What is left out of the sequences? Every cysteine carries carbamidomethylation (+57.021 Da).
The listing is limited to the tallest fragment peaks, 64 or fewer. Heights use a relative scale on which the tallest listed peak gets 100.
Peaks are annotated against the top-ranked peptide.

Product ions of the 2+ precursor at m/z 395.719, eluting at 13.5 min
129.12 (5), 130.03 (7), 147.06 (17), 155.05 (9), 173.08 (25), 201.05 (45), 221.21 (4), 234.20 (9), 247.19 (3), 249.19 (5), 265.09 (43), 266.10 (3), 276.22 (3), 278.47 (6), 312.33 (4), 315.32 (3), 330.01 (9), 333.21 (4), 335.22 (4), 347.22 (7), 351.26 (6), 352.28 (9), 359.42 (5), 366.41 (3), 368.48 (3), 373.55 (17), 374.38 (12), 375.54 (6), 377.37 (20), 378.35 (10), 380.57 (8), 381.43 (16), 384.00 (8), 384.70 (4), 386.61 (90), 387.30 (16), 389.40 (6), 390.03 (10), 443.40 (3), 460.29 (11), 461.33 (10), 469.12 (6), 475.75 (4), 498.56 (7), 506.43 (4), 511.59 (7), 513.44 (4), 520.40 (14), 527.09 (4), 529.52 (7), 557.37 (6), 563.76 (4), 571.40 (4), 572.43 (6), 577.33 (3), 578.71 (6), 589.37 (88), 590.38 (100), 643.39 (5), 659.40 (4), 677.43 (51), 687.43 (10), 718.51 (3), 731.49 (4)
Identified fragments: 590.38 is y5, 386.61 is prec-H2O^2+, 677.43 is y6, 201.05 is b2, 173.08 is a2, 147.06 is y1, 461.33 is y4, 234.20 is y2, 557.37 is b5, 572.43 is y5-H2O, 129.12 is y1-H2O, 333.21 is y3, 659.40 is y6-H2O, 443.40 is y4-H2O, 315.32 is y3-H2O
Suggested sequence: LSEQVSK, very strong, 99%
Monoisotopic mass: 789.4232 Da; Matched intensity: 45%; Bond coverage: 6 of 6; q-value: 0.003; Precursor neutral mass: 789.423 Da

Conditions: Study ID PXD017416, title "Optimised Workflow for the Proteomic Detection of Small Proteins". Sample origin: Bacillus subtilis subsp. subtilis str. 168. Sample details: strain: 168 trp+; material: cells; extract: Lys-C digest; method: LTQ Orbitrap Elite, CID. Fragmentation was carried out by CID. MS2 resolution: low (0.5 m/z tolerance).